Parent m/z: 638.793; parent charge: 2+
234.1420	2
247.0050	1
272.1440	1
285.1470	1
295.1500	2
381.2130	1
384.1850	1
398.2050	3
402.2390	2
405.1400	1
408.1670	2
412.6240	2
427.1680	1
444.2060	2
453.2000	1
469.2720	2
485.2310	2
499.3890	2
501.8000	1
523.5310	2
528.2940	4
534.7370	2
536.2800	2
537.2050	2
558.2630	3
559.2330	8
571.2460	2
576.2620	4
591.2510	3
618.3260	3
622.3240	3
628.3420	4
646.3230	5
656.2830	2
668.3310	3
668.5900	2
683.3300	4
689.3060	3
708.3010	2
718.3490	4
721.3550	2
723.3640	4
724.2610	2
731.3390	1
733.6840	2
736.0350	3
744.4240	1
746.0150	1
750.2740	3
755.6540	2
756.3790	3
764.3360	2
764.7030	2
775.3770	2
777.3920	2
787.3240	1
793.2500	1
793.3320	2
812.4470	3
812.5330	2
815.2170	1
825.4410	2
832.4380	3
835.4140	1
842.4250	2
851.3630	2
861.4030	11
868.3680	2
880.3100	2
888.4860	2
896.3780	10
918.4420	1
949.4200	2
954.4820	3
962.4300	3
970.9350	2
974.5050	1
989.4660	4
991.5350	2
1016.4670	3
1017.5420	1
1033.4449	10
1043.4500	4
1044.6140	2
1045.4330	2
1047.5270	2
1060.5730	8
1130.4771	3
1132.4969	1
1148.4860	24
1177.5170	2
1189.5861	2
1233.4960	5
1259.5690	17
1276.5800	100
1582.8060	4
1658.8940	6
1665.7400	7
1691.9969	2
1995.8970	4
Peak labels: 234.1420 -> y2 +SK, 381.2130 -> y3 +F, 718.3490 -> y5 +W(kyn)F, 962.4300 -> y7 +ED, 1033.4449 -> y8 +A, 1148.4860 -> y9 +D, 444.2060 -> b4, 559.2330 -> b5 +D, 896.3780 -> b7 +W(kyn)F, 1043.4500 -> b8 +F, 1130.4771 -> b9 +S, 1276.5800 -> precursor
Candidate: KDAEDW(kyn)FFSK (prob. 0.90)
PTMs: oxidation to kynurenine on W6
Molecular formula: C59H81N13O19
Calculated mass: 1275.5772 Da
Intensity explained: 43%
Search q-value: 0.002
From protein: Keratin, type I cytoskeletal 17 (KRT17, Q04695)
Observed mass: 1275.571 Da

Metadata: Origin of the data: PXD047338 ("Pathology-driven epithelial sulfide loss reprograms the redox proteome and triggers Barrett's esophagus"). Species sampled: Homo sapiens. The sample: material: esophageal biopsy. The proteins underwent trypsin digestion. Acquired on timsTOF Pro 2.